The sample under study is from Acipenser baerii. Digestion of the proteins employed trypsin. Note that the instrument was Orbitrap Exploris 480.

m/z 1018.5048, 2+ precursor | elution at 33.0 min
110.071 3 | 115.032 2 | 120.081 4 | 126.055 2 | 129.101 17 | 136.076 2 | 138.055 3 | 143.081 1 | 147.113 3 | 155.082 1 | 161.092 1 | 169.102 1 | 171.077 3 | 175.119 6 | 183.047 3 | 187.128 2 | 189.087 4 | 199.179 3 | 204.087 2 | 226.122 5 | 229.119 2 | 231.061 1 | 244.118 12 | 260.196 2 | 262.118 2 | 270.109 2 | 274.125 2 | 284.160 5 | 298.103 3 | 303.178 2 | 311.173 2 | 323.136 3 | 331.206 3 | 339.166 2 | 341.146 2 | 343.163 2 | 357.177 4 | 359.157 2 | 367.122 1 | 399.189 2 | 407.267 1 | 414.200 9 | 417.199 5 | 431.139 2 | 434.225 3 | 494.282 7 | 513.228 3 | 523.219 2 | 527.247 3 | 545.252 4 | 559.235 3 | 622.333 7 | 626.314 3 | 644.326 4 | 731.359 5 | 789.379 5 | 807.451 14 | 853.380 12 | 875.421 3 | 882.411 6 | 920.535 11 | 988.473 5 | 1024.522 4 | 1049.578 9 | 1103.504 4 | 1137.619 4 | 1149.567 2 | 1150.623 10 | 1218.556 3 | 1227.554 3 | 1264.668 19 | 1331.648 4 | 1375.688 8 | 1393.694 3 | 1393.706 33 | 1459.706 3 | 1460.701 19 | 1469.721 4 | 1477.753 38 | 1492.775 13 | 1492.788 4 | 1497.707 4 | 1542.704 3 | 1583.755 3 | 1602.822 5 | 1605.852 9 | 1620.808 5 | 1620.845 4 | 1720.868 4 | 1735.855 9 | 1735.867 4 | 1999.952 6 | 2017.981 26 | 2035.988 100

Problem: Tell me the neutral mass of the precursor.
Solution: 2034.995 Da, i.e. (m/z − 1.00728) × 2.

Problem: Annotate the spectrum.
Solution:
120.081  F immonium
129.101  y1-H2O
147.113  y1
260.196  y2
298.103  b3-H2O
407.267  y3
431.139  b4
559.235  b5
1024.522  y9
1137.619  y10
1460.701  y13-NH3
1477.753  y13
1542.704  b14
1605.852  y14
1720.868  y15
2035.988  parent

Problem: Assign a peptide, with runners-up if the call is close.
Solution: EADDKPQDLSEKADSFIK, 0.99

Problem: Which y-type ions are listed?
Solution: y1, y2, y3, y9, y10, y13, y14 and y15.

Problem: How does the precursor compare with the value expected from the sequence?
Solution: The computed m/z is 1018.4946; the error is therefore +10.0 ppm.